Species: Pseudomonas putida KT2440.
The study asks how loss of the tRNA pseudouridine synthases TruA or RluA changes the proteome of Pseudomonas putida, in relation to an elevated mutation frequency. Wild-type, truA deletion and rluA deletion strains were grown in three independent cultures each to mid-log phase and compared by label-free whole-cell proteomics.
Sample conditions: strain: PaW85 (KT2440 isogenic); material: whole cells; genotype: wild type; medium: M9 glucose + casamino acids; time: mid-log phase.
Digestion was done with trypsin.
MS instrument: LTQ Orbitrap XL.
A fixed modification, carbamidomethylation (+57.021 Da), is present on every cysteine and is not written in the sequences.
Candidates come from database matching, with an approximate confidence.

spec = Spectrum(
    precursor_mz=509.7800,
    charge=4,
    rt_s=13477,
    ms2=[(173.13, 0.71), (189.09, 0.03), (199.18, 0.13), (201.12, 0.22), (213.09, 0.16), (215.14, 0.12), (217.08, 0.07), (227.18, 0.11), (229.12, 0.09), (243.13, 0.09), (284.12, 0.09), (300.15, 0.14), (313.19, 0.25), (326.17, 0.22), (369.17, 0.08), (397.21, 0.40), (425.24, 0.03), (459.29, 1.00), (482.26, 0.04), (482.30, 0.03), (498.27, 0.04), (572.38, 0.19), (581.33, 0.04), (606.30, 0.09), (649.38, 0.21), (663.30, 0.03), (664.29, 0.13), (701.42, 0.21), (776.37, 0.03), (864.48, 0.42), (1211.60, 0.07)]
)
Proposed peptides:
#1 SILEGVLLDTMYEIPSKK, 90%
Modifications: none
Chemical formula: C92H154N20O29S
Precursor error: -0.1 ppm
Backbone bonds with an ion: 7 of 17
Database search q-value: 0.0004
Protein: ATP-dependent Clp protease ATP-binding subunit ClpX (clpX, Q88KI9)
Protein positions: 390-407
Species: Pseudomonas putida
Precursor neutral mass: 2035.091 Da
Order not fixed by the main ion series: S1-I2, L3-L8, D9-T10, P15-K18
Annotated peaks:
459.29,y4
173.13,a2
864.48,y7
313.19,internal PSK
201.12,b2
701.42,y6
572.38,y5
300.15,internal LEG
199.18,internal IL-28
215.14,internal LE-28
227.18,internal IL
243.13,internal LE
606.30,y10^2
229.12,internal LD
217.08,internal DT
1211.60,y10
482.26,b5-18
498.27,y8^2
581.33,b6-18
189.09,internal DT-28
425.24,b4-18